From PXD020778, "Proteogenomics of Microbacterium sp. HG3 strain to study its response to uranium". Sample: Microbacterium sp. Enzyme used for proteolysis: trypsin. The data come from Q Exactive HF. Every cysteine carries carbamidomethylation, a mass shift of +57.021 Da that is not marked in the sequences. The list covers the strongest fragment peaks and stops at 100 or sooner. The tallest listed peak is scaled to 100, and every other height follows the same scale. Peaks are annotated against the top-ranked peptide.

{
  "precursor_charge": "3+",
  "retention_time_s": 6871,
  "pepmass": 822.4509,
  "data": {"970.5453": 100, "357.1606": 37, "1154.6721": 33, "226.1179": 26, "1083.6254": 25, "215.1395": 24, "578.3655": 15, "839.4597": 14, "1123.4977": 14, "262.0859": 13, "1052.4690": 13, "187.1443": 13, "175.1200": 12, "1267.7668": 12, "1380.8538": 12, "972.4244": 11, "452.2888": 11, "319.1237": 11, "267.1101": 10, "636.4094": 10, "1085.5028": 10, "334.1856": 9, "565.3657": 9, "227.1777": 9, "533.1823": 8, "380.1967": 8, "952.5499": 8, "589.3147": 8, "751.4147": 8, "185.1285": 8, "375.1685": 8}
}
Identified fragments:
578.3655: y5
970.5453: y9
1083.6254: y10 +L
1154.6721: y11 +A
1267.7668: y12 +L
1380.8538: y13 +L
215.1395: b2 +IT
375.1685: b3 +C
972.4244: b9
1085.5028: b10 +L
952.5499: y9-H2O
357.1606: b3-H2O
187.1443: a2
185.1285: int(AL)
226.1179: int(PGA)
262.0859: int(TC)
334.1856: int(HPV)
452.2888: int(PGALL)
533.1823: int(CWAD)
Top hit: ITCWADPGALLLALPTGHPVHIL
Probability: 90%
Intensity explained: 75%
Cleavages seen: 9 of 22
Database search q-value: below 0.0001
Residues whose order the peaks leave open: I1-T2, W4-A9, P15-H18, P19-L23